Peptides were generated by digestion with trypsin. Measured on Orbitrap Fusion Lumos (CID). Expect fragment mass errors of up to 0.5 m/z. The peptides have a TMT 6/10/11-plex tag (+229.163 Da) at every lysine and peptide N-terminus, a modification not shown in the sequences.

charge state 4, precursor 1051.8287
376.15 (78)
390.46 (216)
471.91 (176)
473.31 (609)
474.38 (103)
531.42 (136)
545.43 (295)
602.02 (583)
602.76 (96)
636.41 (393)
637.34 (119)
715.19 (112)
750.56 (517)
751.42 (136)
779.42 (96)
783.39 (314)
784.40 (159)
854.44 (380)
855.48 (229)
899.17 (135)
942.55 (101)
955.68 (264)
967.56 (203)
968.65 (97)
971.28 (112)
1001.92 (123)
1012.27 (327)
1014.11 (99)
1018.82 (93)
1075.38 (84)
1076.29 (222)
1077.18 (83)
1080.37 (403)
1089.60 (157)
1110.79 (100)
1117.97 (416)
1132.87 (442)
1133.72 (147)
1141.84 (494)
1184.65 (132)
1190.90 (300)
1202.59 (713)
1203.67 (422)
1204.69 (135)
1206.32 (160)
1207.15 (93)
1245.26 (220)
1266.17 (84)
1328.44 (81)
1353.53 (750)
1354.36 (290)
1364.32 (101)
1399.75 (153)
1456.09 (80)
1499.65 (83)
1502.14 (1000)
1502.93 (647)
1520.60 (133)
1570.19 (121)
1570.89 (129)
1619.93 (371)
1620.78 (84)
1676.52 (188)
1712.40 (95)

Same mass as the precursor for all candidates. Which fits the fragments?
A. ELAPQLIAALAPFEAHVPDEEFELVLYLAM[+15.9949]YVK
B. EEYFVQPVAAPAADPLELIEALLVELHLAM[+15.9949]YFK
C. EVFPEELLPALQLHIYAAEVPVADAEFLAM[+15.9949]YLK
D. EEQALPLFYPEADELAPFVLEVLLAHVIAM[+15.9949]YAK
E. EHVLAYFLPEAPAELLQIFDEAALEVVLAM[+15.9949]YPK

E, peptide EHVLAYFLPEAPAELLQIFDEAALEVVLAM[+15.9949]YPK. In terms of matched b and y ions, the counts are 5 for A, 2 for B, 4 for C, 2 for D and 31 for E.

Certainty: 0.99
Fragment matches:
y25(2+): 1502.14
y22(2+): 1353.53
b8: 1202.59
y2: 473.31
b8(2+): 602.02
b11(2+): 750.56
b18(2+): 1132.87
b8 isotope: 1203.67
y3: 636.41
y5: 854.44
b16(2+): 1012.27
y4: 783.39
b7(2+): 545.43
b15(2+): 955.68
y5 isotope: 855.48
b17(2+): 1076.29
b5(2+): 390.46
y6: 967.56
b6(2+): 471.91
b19(2+): 1206.32
y4 isotope: 784.40
b7: 1089.60
b14(2+): 899.17
b25(2+): 1520.60
b8-H2O: 1184.65
b26(2+): 1570.19
y3 isotope: 637.34
b10(2+): 715.19
y15(2+): 971.28
y2 isotope: 474.38
b6: 942.55
y6 isotope: 968.65
b5: 779.42
b11: 1499.65
b21(2+): 1328.44
b24(2+): 1456.09
y1: 376.15